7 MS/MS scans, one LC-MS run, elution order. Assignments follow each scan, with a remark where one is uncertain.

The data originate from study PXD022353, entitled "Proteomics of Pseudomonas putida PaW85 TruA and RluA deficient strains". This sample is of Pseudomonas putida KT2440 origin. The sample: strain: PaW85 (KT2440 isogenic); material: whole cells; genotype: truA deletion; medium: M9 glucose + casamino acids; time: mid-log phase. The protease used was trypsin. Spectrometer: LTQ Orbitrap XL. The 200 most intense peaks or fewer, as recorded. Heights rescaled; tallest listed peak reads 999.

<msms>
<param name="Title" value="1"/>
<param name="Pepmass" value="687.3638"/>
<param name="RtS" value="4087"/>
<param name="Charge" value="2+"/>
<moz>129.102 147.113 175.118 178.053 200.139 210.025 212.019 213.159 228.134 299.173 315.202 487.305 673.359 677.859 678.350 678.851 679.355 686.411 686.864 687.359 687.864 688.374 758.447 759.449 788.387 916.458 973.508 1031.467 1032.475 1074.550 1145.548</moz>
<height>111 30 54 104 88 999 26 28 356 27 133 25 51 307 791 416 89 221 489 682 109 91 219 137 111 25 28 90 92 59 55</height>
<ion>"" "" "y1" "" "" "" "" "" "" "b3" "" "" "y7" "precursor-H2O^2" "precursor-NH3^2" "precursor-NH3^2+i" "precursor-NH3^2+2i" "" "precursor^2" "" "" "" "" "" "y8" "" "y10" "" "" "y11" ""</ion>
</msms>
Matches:
- QGLTGKDADAALGR picked at isotope +1: favoured
- QGITGKDADAALGR picked at isotope +1: outside chance
Mass alone cannot separate the I and L versions.

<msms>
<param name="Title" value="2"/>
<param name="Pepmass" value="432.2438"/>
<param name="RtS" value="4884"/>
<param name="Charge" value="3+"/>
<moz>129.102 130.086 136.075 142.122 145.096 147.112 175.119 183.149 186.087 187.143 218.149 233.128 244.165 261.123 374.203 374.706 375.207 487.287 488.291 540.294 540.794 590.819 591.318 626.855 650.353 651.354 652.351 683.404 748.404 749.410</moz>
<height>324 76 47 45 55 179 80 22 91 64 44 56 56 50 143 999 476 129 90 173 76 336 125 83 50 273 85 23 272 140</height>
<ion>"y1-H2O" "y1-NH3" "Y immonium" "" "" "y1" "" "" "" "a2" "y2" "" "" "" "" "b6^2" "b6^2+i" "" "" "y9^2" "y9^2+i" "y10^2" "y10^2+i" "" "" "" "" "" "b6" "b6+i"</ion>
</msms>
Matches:
- LTYRVDNTLAK picked at isotope +1: secure
Taxon: Pseudomonas putida

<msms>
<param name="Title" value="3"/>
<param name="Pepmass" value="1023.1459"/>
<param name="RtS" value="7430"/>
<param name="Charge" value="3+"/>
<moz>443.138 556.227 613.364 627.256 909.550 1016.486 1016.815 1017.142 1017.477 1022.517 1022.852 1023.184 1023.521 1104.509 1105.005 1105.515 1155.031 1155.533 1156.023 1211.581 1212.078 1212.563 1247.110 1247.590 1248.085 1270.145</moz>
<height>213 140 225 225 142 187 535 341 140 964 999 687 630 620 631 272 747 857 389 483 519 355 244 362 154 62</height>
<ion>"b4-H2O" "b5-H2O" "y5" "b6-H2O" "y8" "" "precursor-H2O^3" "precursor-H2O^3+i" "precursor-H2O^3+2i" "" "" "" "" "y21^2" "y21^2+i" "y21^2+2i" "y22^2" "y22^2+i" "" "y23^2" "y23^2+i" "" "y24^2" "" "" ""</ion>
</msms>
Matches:
- Q(deam)SEDLALTGNSNSSSNSYGDEPKAPVLER picked at isotope +1: uncertain
- QSEDLALTGNSNSSSNSYGDEPKAPVLER picked at isotope +2: outside chance
Deamidation and a 13C precursor both add about 1 Da.

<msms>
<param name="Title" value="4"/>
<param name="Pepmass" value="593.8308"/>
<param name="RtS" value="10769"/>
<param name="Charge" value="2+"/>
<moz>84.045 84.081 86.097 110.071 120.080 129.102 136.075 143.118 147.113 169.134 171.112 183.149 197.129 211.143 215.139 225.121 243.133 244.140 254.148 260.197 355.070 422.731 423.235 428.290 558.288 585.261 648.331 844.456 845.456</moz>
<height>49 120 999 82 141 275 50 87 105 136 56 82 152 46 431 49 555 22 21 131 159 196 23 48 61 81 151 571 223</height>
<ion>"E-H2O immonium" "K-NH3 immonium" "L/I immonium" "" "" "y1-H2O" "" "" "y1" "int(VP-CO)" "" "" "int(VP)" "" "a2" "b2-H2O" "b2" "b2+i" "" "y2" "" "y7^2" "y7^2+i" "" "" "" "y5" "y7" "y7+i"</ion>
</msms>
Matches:
- ELVPVWSDLK picked at isotope +1: secure
Taxon: Pseudomonas putida

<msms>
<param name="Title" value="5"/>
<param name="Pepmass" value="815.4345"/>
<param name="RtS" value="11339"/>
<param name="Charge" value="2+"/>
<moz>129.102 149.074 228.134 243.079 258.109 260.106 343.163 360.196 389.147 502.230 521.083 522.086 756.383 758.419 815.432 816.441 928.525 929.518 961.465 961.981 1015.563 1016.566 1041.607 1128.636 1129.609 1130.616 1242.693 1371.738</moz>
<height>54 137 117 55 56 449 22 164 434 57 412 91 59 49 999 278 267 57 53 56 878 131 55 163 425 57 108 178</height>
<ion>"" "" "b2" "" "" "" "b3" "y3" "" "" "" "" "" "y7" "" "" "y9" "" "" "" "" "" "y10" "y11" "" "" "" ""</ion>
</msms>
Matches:
- LNDSASLIGGLIDGQR picked at isotope +1: probable
Taxon: Pseudomonas putida

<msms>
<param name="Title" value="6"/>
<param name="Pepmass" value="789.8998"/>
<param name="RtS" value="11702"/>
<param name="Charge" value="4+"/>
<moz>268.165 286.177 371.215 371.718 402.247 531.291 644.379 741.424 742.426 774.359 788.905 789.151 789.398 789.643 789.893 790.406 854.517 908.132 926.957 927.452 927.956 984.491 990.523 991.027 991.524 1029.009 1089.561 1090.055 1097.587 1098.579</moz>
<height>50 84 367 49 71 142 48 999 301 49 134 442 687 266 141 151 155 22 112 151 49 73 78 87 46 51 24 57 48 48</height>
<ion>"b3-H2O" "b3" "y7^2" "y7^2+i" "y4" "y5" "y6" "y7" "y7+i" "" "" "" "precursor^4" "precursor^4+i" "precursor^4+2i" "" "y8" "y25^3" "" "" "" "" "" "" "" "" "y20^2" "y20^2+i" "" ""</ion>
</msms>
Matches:
- VVSM(ox)PC(cam)TSVFDAQDAAYKQSVLPLEVGAR picked at isotope +2: probable
Taxon: Pseudomonas putida

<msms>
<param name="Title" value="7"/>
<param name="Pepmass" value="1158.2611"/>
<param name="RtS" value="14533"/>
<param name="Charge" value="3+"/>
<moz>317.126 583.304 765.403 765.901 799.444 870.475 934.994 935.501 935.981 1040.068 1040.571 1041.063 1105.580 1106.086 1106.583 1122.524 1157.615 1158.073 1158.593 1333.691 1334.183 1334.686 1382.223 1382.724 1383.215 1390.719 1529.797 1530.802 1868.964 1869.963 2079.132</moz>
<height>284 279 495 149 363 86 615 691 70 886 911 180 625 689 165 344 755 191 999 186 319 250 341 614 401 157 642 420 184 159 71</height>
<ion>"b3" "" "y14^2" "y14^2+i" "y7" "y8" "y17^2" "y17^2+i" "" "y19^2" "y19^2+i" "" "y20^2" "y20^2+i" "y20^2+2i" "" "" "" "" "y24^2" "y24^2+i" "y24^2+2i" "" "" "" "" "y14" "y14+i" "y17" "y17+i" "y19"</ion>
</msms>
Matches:
- MNAFTQIDELVMPLPLEPQGYTIAPSKQSPR picked at isotope +1: probable
Taxon: Pseudomonas putida